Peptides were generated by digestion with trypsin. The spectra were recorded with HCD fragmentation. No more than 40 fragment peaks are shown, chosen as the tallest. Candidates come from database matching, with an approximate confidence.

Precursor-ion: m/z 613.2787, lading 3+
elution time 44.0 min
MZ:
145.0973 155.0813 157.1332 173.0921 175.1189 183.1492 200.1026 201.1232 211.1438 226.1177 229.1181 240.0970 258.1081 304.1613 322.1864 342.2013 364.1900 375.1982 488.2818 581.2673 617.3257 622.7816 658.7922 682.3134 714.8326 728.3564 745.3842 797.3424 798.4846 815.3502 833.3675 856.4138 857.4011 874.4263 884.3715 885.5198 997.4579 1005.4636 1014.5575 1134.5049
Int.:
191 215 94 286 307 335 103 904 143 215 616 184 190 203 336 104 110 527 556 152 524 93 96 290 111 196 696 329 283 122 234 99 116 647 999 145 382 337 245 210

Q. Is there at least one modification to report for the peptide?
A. Yes. Modification list: deamidation on Q13.

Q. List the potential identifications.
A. ATASSSAQEMEQQ[Deamidated]LAER - 99%

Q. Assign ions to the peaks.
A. a2 at 145.0973; b2-18 at 155.0813; b2 at 173.0921; y1 at 175.1189; internal-AQ at 200.1026; b3-18 at 226.1177; internal-QE-18 at 240.0970; internal-QE at 258.1081; y2 at 304.1613; y6-18^2 at 364.1900; y3 at 375.1982; y4 at 488.2818; y5 at 617.3257; y10-18^2 at 622.7816; y11-17^2 at 658.7922; y6-17 at 728.3564; y6 at 745.3842; b9-18 at 815.3502; b9 at 833.3675; y7-18 at 856.4138; y7-17 at 857.4011; y7 at 874.4263; y8 at 1005.4636; y9 at 1134.5049

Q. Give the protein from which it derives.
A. COP9 signalosome complex subunit 7b (COPS7B, Q9H9Q2), residues 222 to 238.

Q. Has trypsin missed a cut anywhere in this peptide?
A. No, none.

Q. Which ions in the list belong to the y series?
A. y1, y2, y3, y4, y5, y6, y7, y8 and y9.